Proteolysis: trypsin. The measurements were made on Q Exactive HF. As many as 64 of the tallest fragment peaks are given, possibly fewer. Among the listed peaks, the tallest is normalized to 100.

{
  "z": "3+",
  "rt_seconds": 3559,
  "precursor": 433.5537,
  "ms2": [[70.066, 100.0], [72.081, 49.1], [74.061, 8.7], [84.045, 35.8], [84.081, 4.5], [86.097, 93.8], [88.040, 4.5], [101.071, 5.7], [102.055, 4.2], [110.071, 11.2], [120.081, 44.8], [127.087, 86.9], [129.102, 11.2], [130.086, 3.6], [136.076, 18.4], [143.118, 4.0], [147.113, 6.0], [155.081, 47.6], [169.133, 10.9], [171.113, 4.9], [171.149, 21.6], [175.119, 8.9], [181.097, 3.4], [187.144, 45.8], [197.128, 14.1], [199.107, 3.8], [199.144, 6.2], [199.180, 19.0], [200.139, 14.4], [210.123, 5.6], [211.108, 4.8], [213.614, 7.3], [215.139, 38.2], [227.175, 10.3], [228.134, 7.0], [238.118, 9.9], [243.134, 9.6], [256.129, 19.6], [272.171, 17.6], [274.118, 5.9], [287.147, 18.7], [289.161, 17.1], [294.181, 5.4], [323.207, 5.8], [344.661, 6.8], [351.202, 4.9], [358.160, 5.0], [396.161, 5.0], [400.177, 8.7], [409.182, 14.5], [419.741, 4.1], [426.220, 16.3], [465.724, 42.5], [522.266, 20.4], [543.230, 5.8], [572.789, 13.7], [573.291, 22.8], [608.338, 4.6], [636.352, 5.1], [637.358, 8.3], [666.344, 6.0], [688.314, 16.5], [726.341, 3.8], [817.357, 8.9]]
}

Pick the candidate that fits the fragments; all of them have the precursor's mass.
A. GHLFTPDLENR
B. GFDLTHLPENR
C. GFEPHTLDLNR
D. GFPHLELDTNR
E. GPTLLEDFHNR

E, that is, GPTLLEDFHNR. A count of matched b and y ions gives 2 for A, 2 for B, 2 for C, 2 for D and 15 for E.

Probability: 99%
Identified fragments: 175.119 (y1+), 289.161 (y2+), 426.220 (y3+), 213.614 (y3++), 573.291 (y4+), 287.147 (y4++), 688.314 (y5+), 344.661 (y5++), 817.357 (y6+), 409.182 (y6++), 465.724 (y7++), 522.266 (y8++), 572.789 (y9++), 155.081 (b2+), 256.129 (b3+), 400.177 (y6-H2O++), 238.118 (b3-H2O+), 351.202 (b4-H2O+), 127.087 (a2+), 228.134 (a3+), 171.113 (internal-PT-CO), 181.097 (internal-PT-H2O), 187.144 (internal-TL-CO), 197.128 (internal-TL-H2O), 199.107 (internal-PT), 199.180 (internal-LL-CO), 215.139 (internal-TL), 227.175 (internal-LL), 243.134 (internal-LE), 358.160 (internal-LED), 70.066 (Imm-P), 74.061 (Imm-T), 84.045 (Imm-E-H2O), 86.097 (Imm-L/I), 88.040 (Imm-D), 102.055 (Imm-E), 110.071 (Imm-H), 120.081 (Imm-F)